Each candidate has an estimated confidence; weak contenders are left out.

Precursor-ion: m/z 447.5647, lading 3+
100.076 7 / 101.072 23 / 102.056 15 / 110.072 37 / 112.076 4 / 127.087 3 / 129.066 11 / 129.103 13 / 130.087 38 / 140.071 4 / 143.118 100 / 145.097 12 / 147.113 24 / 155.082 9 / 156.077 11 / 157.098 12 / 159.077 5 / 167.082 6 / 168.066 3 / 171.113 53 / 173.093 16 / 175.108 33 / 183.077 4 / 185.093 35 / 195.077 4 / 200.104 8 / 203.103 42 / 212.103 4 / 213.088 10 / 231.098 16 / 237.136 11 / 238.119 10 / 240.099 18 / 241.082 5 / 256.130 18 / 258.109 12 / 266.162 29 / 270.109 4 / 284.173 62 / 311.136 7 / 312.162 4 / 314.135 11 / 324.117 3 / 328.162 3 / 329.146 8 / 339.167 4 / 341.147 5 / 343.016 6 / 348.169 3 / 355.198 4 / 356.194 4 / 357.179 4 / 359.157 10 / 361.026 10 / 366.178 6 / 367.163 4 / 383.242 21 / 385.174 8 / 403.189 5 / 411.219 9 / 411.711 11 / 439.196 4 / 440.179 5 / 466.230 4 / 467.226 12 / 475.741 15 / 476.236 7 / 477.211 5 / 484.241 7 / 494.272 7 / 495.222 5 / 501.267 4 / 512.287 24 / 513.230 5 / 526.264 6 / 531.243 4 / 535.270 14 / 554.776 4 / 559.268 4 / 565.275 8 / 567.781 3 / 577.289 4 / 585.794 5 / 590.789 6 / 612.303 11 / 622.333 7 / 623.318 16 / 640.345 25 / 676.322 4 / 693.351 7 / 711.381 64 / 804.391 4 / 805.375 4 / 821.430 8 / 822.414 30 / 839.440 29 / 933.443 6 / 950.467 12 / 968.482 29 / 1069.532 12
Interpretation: VATTEQAQEVHK (secure, 99%)
Mods: none | Chemical formula: C56H93N17O21 | Share of listed intensity explained: 80% | Observed mass: 1339.672 Da | Order taken from the database: V1-A2
What each peak is: 101.072 [immonium Q] | 102.056 [immonium E] | 110.072 [immonium H] | 129.103 [y1-H2O] | 130.087 [y1-NH3] | 143.118 [a2] | 145.097 [internal-AT-CO] | 147.113 [y1] | 155.082 [internal-AT-H2O] | 171.113 [b2] | 173.093 [internal-AT] | 175.108 [internal-TT-CO] | 185.093 [internal-TT-H2O] | 200.104 [internal-QA] | 203.103 [internal-TT] | 213.088 [internal-TE-H2O] | 231.098 [internal-TE] | 237.136 [internal-VH] | 240.099 [internal-EQ-H2O] | 258.109 [internal-EQ] | 266.162 [y2-H2O] | 284.173 [y2] | 311.136 [internal-EQA-H2O] | 312.162 [y5-NH3²⁺] | 328.162 [internal-QAQ] | 329.146 [internal-EQA] | 341.147 [internal-TEQ-H2O] | 348.169 [internal-EVH-H2O] | 355.198 [b4-H2O] | 356.194 [y6²⁺] | 357.179 [y9³⁺] | 359.157 [internal-TEQ] | 366.178 [internal-EVH] | 383.242 [y3] | 411.219 [y7-H2O²⁺] | 411.711 [y7-NH3²⁺] | 475.741 [y8-H2O²⁺] | 476.236 [y8-NH3²⁺] | 484.241 [b5-H2O] | 494.272 [y4-H2O] | 512.287 [y4] | 526.264 [y9-H2O²⁺] | 535.270 [y9²⁺] | 585.794 [y10²⁺] | 612.303 [b6-H2O] | 622.333 [y5-H2O] | 623.318 [y5-NH3] | 640.345 [y5] | 711.381 [y6] | 821.430 [y7-H2O] | 822.414 [y7-NH3] | 839.440 [y7] | 950.467 [y8-H2O] | 968.482 [y8] | 1069.532 [y9]

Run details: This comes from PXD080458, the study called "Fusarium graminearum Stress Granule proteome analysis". Sample source (organism): Fusarium graminearum. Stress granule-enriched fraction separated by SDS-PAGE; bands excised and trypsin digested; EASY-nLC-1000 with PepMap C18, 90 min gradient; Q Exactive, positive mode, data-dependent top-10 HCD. Sample details: extract: stress granule-enriched fraction. Protease for the digest: trypsin. Acquired on Q Exactive.